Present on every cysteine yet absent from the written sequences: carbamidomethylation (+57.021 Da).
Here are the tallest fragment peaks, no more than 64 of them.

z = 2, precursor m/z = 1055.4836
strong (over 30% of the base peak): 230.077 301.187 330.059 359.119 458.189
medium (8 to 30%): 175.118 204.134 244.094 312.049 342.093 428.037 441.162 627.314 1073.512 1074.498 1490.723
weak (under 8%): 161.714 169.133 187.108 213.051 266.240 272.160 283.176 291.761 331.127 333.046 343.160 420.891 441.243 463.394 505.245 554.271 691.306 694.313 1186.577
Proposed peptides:
- DNEVLGTMIGNFQGEGM(ox)PGK 65%
- DNEVIGTMIGNFQGEGM(ox)PGK 25%
Fragment matches, assuming the first: 187.108 [y2-NH3], 204.134 [y2], 213.051 [b2-NH3], 230.077 [b2], 244.094 [int NE], 272.160 [int LGT], 283.176 [y3-H2O], 301.187 [y3], 331.127 [a3], 342.093 [b3-NH3], 343.160 [int NEV], 359.119 [b3], 441.162 [b4-NH3], 441.243 [y5-CH4SO], 458.189 [b4], 505.245 [y5], 627.314 [y7-CH4SO], 691.306 [y7], 1186.577 [y12-CH4SO]

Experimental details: Enzyme used for proteolysis: trypsin.